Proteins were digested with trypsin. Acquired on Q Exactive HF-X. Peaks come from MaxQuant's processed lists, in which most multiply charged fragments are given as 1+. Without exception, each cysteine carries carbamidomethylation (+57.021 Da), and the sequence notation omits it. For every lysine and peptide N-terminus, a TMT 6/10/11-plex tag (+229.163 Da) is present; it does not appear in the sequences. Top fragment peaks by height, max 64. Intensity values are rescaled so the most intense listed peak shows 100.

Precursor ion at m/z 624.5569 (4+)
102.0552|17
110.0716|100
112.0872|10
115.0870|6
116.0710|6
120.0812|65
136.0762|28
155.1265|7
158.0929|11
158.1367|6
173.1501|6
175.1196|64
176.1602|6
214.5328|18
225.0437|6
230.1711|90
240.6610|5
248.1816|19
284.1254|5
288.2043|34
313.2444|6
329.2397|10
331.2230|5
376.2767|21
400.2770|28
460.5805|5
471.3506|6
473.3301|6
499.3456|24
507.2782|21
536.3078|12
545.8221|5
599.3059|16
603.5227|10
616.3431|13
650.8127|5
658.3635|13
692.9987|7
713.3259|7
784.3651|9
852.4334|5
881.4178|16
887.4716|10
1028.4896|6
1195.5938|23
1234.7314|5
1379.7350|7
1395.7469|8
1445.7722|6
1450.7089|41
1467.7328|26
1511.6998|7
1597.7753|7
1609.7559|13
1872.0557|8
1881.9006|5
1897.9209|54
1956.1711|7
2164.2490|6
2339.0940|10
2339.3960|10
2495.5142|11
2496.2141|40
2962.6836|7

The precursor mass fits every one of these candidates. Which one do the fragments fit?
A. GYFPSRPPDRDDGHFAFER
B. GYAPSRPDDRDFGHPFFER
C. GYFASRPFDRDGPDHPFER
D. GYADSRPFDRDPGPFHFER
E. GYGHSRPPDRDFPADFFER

GYGHSRPPDRDFPADFFER, option E.

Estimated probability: 99%
Peak assignments: 175.1196 (y1+) | 713.3259 (y5+) | 784.3651 (y6+) | 881.4178 (y7+) | 1028.4896 (y8+) | 1511.6998 (y12+) | 507.2782 (b3+) | 887.4716 (b6+) | 1467.7328 (b11+) | 1897.9209 (b15+) | 158.0929 (y1-NH3+) | 1450.7089 (b11-NH3+) | 1597.7753 (b12-NH3+) | 284.1254 (int(PAD)) | 102.0552 (E immonium) | 110.0716 (H immonium) | 112.0872 (R-NH3 immonium) | 120.0812 (F immonium) | 136.0762 (Y immonium) | 230.1711 (intact tag)